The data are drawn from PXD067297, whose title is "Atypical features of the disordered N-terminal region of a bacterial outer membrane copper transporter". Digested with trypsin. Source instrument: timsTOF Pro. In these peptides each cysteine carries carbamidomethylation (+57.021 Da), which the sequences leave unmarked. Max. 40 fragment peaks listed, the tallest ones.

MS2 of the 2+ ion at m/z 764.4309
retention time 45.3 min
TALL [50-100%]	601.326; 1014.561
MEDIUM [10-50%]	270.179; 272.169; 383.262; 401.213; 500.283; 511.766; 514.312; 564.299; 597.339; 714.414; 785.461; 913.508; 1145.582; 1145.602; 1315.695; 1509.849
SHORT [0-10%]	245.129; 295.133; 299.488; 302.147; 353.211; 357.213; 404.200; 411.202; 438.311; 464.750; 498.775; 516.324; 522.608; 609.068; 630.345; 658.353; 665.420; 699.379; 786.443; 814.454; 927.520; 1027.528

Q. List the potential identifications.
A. IVGLMTQALTVEPR
Assignment confidence: 99%
Other contenders: none found

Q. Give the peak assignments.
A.
| m/z | ion |
|---|---|
| 245.129 | internal LM |
| 270.179 | b3 |
| 272.169 | y2 |
| 383.262 | b4 |
| 401.213 | y3 |
| 498.775 | y9-H2O++ |
| 500.283 | y4 |
| 514.312 | b5 |
| 564.299 | y10-H2O++ |
| 597.339 | b6-H2O |
| 601.326 | y5 |
| 658.353 | y12++ |
| 699.379 | y13-NH3++ |
| 714.414 | y6 |
| 785.461 | y7 |
| 814.454 | b8 |
| 913.508 | y8 |
| 927.520 | b9 |
| 1014.561 | y9 |
| 1145.602 | y10 |
| 1315.695 | y12 |

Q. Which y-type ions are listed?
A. y2, y3, y4, y5, y6, y7, y8, y9, y10 and y12.

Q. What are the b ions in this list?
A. b3, b4, b5, b8 and b9.